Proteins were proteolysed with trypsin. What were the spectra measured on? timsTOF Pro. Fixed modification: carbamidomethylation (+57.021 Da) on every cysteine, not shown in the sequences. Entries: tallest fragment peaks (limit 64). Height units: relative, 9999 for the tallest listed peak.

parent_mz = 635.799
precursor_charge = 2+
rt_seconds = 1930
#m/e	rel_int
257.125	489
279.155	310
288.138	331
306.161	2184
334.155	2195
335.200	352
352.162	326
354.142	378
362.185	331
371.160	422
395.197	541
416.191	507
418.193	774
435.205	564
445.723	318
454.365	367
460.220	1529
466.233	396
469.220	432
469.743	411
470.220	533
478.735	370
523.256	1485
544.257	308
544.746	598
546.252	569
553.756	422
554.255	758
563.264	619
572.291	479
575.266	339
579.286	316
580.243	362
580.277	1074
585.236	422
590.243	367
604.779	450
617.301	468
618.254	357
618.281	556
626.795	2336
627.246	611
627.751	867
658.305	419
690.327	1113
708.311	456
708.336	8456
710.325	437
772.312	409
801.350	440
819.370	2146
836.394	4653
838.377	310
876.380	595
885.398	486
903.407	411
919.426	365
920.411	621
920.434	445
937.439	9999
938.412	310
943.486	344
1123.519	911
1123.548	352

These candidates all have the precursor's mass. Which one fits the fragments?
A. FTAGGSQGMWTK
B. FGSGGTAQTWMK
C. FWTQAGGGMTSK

The answer is C, FWTQAGGGMTSK. Matched b and y ions stand at 1 for A, 1 for B and 11 for C.

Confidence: 99%
Labelled peaks: int QAG (257.125), a2 (306.161), b2 (334.155), int WTQ (416.191), b3 (435.205), y10-H2O^2 (460.220), y4 (466.233), y10^2 (469.220), y5 (523.256), y11-NH3^2 (553.756), b4 (563.264), y6 (580.277), parent-H2O^2 (626.795), y8-H2O (690.327), y8 (708.336), y9-NH3 (819.370), y9 (836.394), y10-H2O (919.426), y10-NH3 (920.411), y10 (937.439), y11 (1123.519)